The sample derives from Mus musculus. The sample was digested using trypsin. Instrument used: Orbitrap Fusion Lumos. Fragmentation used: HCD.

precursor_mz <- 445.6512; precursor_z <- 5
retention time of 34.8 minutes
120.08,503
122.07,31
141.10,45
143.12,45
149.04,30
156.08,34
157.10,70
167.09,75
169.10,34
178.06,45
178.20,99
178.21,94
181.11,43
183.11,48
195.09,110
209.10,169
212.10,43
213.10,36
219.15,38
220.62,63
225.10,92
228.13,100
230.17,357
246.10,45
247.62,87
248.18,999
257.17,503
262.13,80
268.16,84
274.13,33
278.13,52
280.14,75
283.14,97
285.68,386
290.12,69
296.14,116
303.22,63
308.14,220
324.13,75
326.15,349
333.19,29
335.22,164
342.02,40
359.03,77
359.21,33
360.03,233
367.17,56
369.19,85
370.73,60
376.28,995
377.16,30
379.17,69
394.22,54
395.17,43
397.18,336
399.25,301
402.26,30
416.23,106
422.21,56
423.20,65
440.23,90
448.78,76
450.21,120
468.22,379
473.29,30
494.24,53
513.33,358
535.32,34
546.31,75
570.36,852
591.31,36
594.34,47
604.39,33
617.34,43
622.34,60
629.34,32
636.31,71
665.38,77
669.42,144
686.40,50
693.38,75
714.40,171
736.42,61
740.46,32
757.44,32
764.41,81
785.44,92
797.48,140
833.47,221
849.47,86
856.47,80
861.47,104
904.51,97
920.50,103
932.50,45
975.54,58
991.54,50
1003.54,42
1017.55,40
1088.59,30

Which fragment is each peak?
120.08: immonium F
228.13: internal VGA
230.17: whole tag
257.17: y2²⁺
278.13: internal SHA-H2O
280.14: internal HAA
285.68: y3²⁺
296.14: internal SHA
303.22: a1
335.22: y4²⁺
367.17: internal SHAA
370.73: y5²⁺
376.28: y1
399.25: y6²⁺
448.78: y7²⁺
513.33: y2
570.36: y3
591.31: b11²⁺
594.34: y10²⁺
669.42: y4
740.46: y5
797.48: y6

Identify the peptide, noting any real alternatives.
{"[+229.1629]-TSHAAPAATSGFVGAVGHK[+229.1629]": "very strong, 99%"}

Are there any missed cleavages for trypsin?
No missed sites.

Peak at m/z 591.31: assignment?
The signal at m/z 591.31 corresponds to b11²⁺, namely the first 11 residues (TSHAAPAATSG), charge 2+.

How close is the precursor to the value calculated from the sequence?
The m/z should be 445.6506 in theory, so the error is +1.4 ppm.

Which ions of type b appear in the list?
b11.